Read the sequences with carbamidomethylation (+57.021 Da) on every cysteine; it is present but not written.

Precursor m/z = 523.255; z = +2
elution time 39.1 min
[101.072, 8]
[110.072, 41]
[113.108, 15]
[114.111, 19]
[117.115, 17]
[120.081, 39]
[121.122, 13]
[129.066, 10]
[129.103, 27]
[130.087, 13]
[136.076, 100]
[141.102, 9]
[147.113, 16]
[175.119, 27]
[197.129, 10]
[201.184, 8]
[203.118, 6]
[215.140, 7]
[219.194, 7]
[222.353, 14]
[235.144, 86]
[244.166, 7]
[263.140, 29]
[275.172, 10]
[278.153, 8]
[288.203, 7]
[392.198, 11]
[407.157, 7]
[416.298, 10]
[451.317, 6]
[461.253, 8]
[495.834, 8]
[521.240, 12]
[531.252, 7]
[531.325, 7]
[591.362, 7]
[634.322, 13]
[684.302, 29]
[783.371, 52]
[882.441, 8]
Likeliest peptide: YVVYENMK (0.99)
Modifications: none | Molecular formula: C48H72N10O14S | Calculated monoisotopic mass: 1044.4950 Da | Explained intensity: 54% | Bonds covered: 7 of 7
Matched peaks: [(147.11, "y1"), (278.15, "y2"), (392.20, "y3"), (521.24, "y4"), (684.30, "y5"), (783.37, "y6"), (882.44, "y7"), (263.14, "b2"), (129.10, "y1-H2O"), (130.09, "y1-NH3"), (235.14, "a2"), (407.16, "internal-YEN"), (136.08, "imm. Y")]

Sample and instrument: Organism of origin: Homo sapiens. Recorded for this sample: material: kidney tissue; method: LC-MS/MS, Q Exactive HF. Spectra were acquired by HCD fragmentation.